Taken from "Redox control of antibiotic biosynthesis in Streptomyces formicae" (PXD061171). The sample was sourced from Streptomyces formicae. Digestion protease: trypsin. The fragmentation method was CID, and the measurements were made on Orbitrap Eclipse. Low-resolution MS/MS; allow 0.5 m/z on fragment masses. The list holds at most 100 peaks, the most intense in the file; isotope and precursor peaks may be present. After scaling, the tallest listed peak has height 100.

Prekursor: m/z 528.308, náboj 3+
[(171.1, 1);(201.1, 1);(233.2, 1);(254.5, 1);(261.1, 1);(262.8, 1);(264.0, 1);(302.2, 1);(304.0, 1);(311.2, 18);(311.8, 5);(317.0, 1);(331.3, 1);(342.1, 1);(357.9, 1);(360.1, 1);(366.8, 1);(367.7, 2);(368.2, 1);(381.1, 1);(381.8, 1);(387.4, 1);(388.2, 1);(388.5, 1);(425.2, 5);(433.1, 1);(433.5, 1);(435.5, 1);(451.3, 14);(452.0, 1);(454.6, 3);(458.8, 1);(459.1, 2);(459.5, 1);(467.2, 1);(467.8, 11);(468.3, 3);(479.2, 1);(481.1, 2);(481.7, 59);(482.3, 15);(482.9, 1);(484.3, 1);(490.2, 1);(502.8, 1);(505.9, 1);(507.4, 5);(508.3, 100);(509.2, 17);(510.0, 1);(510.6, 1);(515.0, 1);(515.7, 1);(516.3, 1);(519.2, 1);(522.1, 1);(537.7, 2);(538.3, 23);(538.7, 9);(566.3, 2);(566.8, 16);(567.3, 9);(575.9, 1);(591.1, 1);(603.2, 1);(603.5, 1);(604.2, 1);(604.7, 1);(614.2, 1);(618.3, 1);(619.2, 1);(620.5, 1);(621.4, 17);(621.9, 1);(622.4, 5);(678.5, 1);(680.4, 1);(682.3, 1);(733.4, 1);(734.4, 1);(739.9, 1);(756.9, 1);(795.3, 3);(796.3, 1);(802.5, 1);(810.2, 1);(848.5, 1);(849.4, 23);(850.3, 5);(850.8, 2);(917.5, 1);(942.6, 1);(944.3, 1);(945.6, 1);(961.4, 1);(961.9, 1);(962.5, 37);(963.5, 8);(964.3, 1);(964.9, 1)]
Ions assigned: 451.3 [y1]; 508.3 [y2]; 621.4 [y3]; 311.2 [y3²⁺]; 849.4 [b4]; 962.5 [b5]; 481.7 [b5²⁺]; 538.3 [b6²⁺]; 566.8 [b7²⁺ or y7-H2O²⁺]; 509.2 [y2+i]; 850.3 [b4+i]; 963.5 [b5+i]
Proposed sequence: [TMTpro]-QWDDILGK[TMTpro]
Match confidence: very high
Chemical formula: C60[13C]14H117N13[15N]4O20 | Calculated monoisotopic mass: 1581.9012 Da | Share of listed intensity explained: 72% | Backbone bonds with an ion: 4 of 7 | Species: Streptomyces formicae | Observed mass: 1581.902 Da | Residues the ladder does not order: Q1-D4